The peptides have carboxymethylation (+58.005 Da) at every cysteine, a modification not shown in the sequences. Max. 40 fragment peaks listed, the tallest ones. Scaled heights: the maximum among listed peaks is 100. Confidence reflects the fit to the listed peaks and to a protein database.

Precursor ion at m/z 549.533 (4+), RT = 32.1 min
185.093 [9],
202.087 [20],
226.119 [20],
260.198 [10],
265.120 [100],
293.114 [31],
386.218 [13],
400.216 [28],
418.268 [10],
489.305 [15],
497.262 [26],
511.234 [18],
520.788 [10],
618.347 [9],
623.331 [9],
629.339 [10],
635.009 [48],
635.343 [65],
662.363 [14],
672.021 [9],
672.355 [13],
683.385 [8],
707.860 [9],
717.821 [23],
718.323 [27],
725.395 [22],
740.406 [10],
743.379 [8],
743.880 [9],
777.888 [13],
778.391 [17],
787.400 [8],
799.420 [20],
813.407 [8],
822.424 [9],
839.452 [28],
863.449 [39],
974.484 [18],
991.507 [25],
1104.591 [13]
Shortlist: {"YEPQSHVLHIQGSTEASAIK": 0.90}
Modifications: none
Molecular formula: C96H151N27O32
Calculated mass: 2194.1018 Da
Intensity explained: 55%
Cleavages seen: 9 of 19
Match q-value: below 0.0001
Neutral mass: 2194.103 Da
Stretches of unproven order: Y1-E2, P3-Q4, S5-H9, G12-T14, S17-A18, I19-K20
Matched peaks: 260.198 [y2] | 418.268 [y4] | 489.305 [y5] | 618.347 [y6] | 863.449 [y9] | 991.507 [y10] | 1104.591 [y11] | 839.452 [y16++] | 635.009 [y18+++] | 293.114 [b2] | 974.484 [y10-NH3] | 265.120 [a2] | 226.119 [PQ internal] | 662.363 [PQSHVL internal] | 635.343 [y18+++ iso1]

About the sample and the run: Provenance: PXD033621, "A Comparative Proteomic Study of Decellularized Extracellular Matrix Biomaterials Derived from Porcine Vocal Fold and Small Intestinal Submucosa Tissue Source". The sample material stems from Sus scrofa. Sample details: material: vocal fold; treatment: decellularized. Digested with trypsin. Data were collected on Orbitrap Fusion.